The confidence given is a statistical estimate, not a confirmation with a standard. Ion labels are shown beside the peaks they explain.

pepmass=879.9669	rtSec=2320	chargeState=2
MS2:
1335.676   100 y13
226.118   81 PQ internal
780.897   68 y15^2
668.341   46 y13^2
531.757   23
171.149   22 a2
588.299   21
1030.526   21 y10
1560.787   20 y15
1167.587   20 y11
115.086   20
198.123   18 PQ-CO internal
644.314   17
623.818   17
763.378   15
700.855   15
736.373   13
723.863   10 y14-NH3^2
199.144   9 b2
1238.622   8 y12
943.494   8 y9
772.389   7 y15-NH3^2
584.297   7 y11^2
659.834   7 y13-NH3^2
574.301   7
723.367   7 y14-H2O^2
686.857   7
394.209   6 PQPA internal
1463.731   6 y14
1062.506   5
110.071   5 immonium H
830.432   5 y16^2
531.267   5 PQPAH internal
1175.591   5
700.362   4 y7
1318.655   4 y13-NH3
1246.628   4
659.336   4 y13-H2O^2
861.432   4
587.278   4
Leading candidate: VVPQPAHSSRPSQNIAA
Match probability: 99%
Modified residues: none
Calculated mass: 1757.9173 Da
Precursor error: +1.1 ppm
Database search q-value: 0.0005
Precursor neutral mass: 1757.919 Da
Peptide ends: one end was not made by the enzyme
Order not shown by the fragments: S9-R10, P11-A17

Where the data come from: Sample organism: Bos taurus. Sample conditions: material: rod outer segment membranes. Enzyme used for proteolysis: trypsin. For these measurements the instrument was Orbitrap Exploris 480 and fragmentation was done by HCD.